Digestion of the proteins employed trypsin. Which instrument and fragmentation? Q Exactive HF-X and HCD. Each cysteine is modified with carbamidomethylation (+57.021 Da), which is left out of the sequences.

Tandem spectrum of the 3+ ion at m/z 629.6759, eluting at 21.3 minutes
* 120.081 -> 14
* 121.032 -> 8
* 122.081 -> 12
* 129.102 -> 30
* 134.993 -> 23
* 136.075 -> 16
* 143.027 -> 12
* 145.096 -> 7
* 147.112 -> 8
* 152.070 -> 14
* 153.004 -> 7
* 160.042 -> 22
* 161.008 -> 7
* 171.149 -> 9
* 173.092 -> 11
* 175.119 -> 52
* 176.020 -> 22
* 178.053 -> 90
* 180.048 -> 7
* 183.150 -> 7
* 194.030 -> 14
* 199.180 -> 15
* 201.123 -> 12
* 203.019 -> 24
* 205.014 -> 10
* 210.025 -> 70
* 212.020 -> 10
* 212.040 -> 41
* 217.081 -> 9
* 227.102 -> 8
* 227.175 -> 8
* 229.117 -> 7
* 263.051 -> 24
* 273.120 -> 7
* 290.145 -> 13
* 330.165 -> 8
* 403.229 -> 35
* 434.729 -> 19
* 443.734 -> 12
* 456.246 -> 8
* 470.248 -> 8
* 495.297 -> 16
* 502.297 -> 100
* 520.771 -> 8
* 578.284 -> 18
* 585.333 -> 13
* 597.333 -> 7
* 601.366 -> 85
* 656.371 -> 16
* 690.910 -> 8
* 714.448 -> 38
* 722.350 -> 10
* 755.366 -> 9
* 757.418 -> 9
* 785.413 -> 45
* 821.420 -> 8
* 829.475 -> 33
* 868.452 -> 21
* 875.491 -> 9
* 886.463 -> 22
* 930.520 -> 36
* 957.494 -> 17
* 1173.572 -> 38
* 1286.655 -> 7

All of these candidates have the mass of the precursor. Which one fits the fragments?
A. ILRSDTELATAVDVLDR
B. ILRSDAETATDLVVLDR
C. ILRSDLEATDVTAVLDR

ILRSDAETATDLVVLDR, option B.

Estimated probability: 99%
Peak identities: 175.119 is y1 | 290.145 is y2 | 403.229 is y3 | 502.297 is y4 | 601.366 is y5 | 714.448 is y6 | 829.475 is y7 | 930.520 is y8 | 227.175 is b2 | 585.333 is b5 | 656.371 is b6 | 785.413 is b7 | 886.463 is b8 | 443.734 is b8^2 | 957.494 is b9 | 1173.572 is b11 | 1286.655 is b12 | 273.120 is y2-17 | 868.452 is b8-18 | 434.729 is b8-18^2 | 470.248 is b9-18^2 | 520.771 is b10-18^2 | 578.284 is b11-18^2 | 199.180 is a2 | 757.418 is a7 | 145.096 is int TA-28 | 173.092 is int TA | 201.123 is int DL-28 | 217.081 is int TD | 229.117 is int DL | 330.165 is int TDL